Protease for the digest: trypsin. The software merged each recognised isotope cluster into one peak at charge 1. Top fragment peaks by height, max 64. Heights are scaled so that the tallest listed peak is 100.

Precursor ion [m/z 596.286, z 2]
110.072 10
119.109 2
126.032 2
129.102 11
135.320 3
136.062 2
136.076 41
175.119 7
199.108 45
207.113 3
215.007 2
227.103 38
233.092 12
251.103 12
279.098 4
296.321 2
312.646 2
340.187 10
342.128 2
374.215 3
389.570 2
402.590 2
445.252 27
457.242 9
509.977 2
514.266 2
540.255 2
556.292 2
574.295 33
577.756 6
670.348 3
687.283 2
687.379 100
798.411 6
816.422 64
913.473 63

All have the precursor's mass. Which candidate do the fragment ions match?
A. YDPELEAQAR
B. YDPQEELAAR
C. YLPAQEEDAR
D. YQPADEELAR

A
b and y ions with a match: 9 for A, 5 for B, 3 for C and 1 for D.

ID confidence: almost certain
Annotated peaks:
687.38 y6+
816.42 y7+
913.47 y8+
199.11 internal-PE-CO
136.08 imm(Y)
227.10 internal-PE
574.30 y5+
445.25 y4+
251.10 a2+
340.19 internal-PEL
457.24 y8++
175.12 y1+
798.41 y7-H2O+
279.10 b2+
374.22 y3+
670.35 y6-NH3+
342.13 internal-DPE